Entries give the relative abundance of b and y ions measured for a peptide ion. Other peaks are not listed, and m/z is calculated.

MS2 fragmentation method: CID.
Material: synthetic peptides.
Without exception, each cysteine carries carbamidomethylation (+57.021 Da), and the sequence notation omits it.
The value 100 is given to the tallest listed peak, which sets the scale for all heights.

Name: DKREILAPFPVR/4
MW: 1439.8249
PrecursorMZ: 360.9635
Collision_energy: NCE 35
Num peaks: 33
134.08 1 b3^3
175.12 9 y1
177.10 1 b4^3
186.12 14 y3^2
200.62 1 b3^2
244.13 1 b2
259.66 1 y4^2
265.14 1 b4^2
274.19 5 y2
276.16 1 b7^3
308.52 6 b8^3
371.24 49 y3
378.22 1 b6^2
389.89 1 b10^3
399.91 1 y10^3
400.23 1 b3
400.24 1 y7^2
413.74 24 b7^2
422.91 1 b11^3
442.61 1 y11^3
462.27 100 b8^2
518.31 1 y4
529.27 1 b4
535.80 18 b9^2
584.33 1 b10^2
599.36 1 y10^2
615.36 1 y5
633.86 1 b11^2
642.36 1 b5
663.41 1 y11^2
755.44 1 b6
826.48 1 b7
1070.60 1 b9

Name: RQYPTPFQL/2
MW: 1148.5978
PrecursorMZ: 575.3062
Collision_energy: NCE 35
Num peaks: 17
260.16 8 y2
285.17 4 b2
372.20 2 b6^2
407.23 1 y3
445.73 12 b7^2
448.23 30 b3
504.28 57 y4
509.76 100 b8^2
545.28 2 b4
605.33 1 y5
646.33 91 b5
702.38 21 y6
743.38 1 b6
865.45 4 y7
890.45 23 b7
993.50 1 y8
1018.51 5 b8

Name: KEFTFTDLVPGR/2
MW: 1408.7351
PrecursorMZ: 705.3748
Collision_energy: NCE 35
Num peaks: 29
232.14 2 y2
258.14 8 b2
328.69 1 y6^2
329.19 100 y3
379.21 1 y7^2
405.21 13 b3
428.26 28 y4
452.75 1 y8^2
491.75 1 b8^2
503.27 1 y9^2
506.26 10 b4
541.28 90 b9^2
541.35 90 y5
576.81 2 y10^2
618.32 3 b11^2
641.33 2 y11^2
653.33 19 b5
656.37 34 y6
754.38 8 b6
757.42 68 y7
869.40 57 b7
904.49 54 y8
982.49 18 b8
1005.54 55 y9
1081.56 95 b9
1152.60 77 y10
1178.61 2 b10
1235.63 2 b11
1281.65 51 y11

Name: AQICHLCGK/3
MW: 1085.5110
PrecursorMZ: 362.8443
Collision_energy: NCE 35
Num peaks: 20
102.57 1 y2^2
147.11 1 y1
200.10 14 b2
204.13 1 y2
239.13 1 y4^2
305.64 1 b5^2
307.66 2 y5^2
313.19 2 b3
362.18 1 b6^2
364.16 1 y3
387.67 13 y6^2
444.21 100 y7^2
470.71 1 b8^2
473.22 1 b4
477.25 2 y4
508.24 9 y8^2
610.28 1 b5
614.31 2 y5
723.36 1 b6
774.34 1 y6

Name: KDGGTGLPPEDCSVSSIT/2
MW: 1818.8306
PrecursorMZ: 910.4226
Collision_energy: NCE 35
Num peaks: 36
301.15 1 b3
320.18 1 y3
358.17 1 b4
407.21 1 y4
412.22 1 b9^2
459.22 1 b5
506.28 1 y5
516.24 1 b6
534.25 1 b11^2
593.31 8 y6
614.27 1 b12^2
629.33 98 b7
707.32 2 b14^2
726.38 4 b8
750.84 3 b15^2
753.34 2 y7
794.35 11 b16^2
823.43 4 b9
850.89 31 b17^2
868.37 3 y8
952.47 6 b10
997.41 1 y9
1067.50 4 b11
1094.47 4 y10
1191.52 100 y11
1227.53 2 b12
1304.60 1 y12
1314.56 1 b13
1361.63 2 y13
1413.63 8 b14
1462.67 1 y14
1500.66 2 b15
1519.69 1 y15
1576.72 1 y16
1587.70 1 b16
1691.74 1 y17

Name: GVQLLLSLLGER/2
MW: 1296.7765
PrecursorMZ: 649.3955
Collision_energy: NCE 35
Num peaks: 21
285.16 6 b3
304.16 19 y2
361.18 100 y3
398.24 9 b4
474.27 54 y4
507.32 1 y9^2
511.32 29 b5
571.35 14 y10^2
587.35 27 y5
620.88 1 y11^2
624.41 53 b6
674.38 60 y6
711.44 25 b7
787.47 43 y7
824.52 20 b8
900.55 13 y8
937.61 99 b9
994.63 23 b10
1013.64 6 y9
1123.67 9 b11
1141.69 1 y10

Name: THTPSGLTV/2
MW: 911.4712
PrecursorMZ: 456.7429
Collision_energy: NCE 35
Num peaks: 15
219.11 50 b4^2
219.13 50 y2
239.11 3 b2
332.22 1 y3
340.16 4 b3
347.68 1 b7^2
389.24 40 y4
398.20 100 b8^2
476.27 1 y5
524.25 2 b5
573.32 3 y6
581.27 1 b6
674.37 3 y7
694.35 74 b7
795.40 41 b8

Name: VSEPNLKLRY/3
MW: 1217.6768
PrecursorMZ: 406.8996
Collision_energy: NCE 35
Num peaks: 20
182.08 1 y1
187.11 5 b2
226.14 1 y3^2
290.18 1 y4^2
316.15 1 b3
338.18 1 y2
346.73 1 y5^2
384.72 1 b7^2
413.20 1 b4
451.27 1 y3
452.27 12 y7^2
516.80 29 y8^2
527.25 1 b5
560.31 100 y9^2
579.36 1 y4
640.33 1 b6
692.45 1 y5
768.43 1 b7
806.49 1 y6
903.54 1 y7

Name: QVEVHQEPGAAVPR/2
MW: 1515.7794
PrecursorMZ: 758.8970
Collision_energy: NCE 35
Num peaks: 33
228.13 1 b2
272.17 16 y2
334.20 1 y7^2
357.18 5 b3
371.24 7 y3
442.28 7 y4
456.25 3 b4
462.75 1 y9^2
474.23 1 b8^2
513.31 4 y5
531.28 35 y10^2
538.26 2 b10^2
570.34 4 y6
580.81 19 y11^2
593.30 10 b5
623.31 1 b12^2
645.33 12 y12^2
667.39 100 y7
694.87 5 y13^2
721.36 11 b6
796.43 43 y8
850.41 20 b7
924.49 46 y9
947.46 1 b8
1004.48 1 b9
1061.55 43 y10
1075.52 3 b10
1146.55 4 b11
1160.62 11 y11
1245.62 10 b12
1289.66 6 y12
1342.68 1 b13
1388.73 1 y13

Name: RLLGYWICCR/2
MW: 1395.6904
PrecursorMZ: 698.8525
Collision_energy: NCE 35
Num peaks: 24
270.19 5 b2
302.18 3 b5^2
335.15 12 y2
383.28 10 b3
395.22 2 b6^2
397.68 1 y5^2
440.30 9 b4
451.77 1 b7^2
479.21 8 y6^2
495.18 20 y3
531.78 1 b8^2
564.26 7 y8^2
603.36 44 b5
608.26 22 y4
611.80 2 b9^2
789.44 55 b6
794.34 29 y5
902.52 100 b7
957.41 16 y6
1014.43 50 y7
1062.56 40 b8
1127.51 66 y8
1222.59 24 b9
1240.60 90 y9

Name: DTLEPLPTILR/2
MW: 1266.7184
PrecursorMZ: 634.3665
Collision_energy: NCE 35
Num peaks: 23
217.08 1 b2
288.20 2 y2
300.20 1 y5^2
330.17 6 b3
356.74 1 y6^2
401.29 1 y3
405.27 6 y7^2
459.21 38 b4
469.79 3 y8^2
502.33 1 y4
526.33 3 y9^2
556.26 1 b5
576.85 1 y10^2
599.39 9 y5
669.35 4 b6
712.47 1 y6
766.40 1 b7
809.52 100 y7
867.45 1 b8
938.57 8 y8
980.53 1 b9
1051.65 1 y9
1093.61 1 b10

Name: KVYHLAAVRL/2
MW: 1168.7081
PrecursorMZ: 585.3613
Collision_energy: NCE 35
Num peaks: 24
228.17 6 b2
265.18 1 y5^2
288.20 9 y2
321.19 1 b5^2
387.27 9 y3
390.25 29 y7^2
391.23 9 b3
392.23 3 b7^2
441.76 4 b8^2
458.31 20 y4
471.78 89 y8^2
519.81 83 b9^2
521.31 56 y9^2
528.29 26 b4
529.35 100 y5
641.38 27 b5
642.43 74 y6
712.41 12 b6
779.49 52 y7
783.45 5 b7
882.52 9 b8
942.55 54 y8
1038.62 2 b9
1041.62 14 y9

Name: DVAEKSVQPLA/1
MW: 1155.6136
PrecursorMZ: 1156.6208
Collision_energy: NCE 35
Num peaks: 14
415.18 9 b4
428.25 3 y4
527.32 1 y5
543.28 9 b5
614.35 2 y6
630.31 15 b6
729.38 23 b7
742.45 15 y7
857.44 100 b8
871.49 7 y8
942.53 9 y9
954.49 7 b9
1041.59 16 y10
1067.57 41 b10

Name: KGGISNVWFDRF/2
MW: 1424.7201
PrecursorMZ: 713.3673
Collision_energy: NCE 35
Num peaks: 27
243.15 1 b3
279.16 1 b6^2
322.19 47 y2
356.23 8 b4
435.22 1 y6^2
437.21 15 y3
443.26 4 b5
492.24 1 y7^2
495.26 1 b9^2
535.76 1 y8^2
557.30 4 b6
584.28 38 y4
592.30 1 y9^2
630.83 49 b11^2
649.32 4 y11^2
656.37 26 b7
770.36 100 y5
842.45 17 b8
869.43 33 y6
983.47 24 y7
989.52 11 b9
1070.51 78 y8
1104.55 49 b10
1183.59 5 y9
1240.61 19 y10
1260.65 1 b11
1297.63 84 y11